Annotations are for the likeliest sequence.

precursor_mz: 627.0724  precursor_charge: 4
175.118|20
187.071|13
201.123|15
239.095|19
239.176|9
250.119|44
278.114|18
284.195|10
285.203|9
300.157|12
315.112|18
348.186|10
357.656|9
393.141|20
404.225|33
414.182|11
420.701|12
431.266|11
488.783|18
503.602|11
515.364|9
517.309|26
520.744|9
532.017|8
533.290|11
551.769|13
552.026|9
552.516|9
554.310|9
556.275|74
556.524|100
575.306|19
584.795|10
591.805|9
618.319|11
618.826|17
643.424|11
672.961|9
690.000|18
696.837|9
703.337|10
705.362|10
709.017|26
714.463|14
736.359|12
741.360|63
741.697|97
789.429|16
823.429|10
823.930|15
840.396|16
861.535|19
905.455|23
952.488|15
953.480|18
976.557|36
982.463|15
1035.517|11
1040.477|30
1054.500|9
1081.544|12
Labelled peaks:
175.118,y1
554.310,y4
840.396,y7
420.701,y7^2
1040.477,y9
520.744,y9^2
584.795,y10^2
705.362,y12^2
503.602,y13^3
823.429,y14^2
690.000,y17^3
709.017,y18^3
741.360,y19^3
556.275,y19^4
284.195,b3
696.837,y12-17^2
1054.500,y18-17^2
315.112,int. PGC[Carbamidomethyl]
414.182,int. PGC[Carbamidomethyl]V
556.524,y19^4 isotope
741.697,y19^3 isotope
823.930,y14^2 isotope
Peptide call: GLLPGC[Carbamidomethyl]VYHVQLKAEGNDHIER
Confidence: 99%
Chemical formula: C109H173N33O33S
Theoretical neutral mass: 2504.2594 Da
Error: +0.4 ppm
Bond coverage: 11 of 21
Residues the ladder does not order: G1-L3, C6-Y8, Q11-L12, A14-E15, G16-D18, H19-E21

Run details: The sample material stems from Homo sapiens. The spectra were recorded on Q Exactive.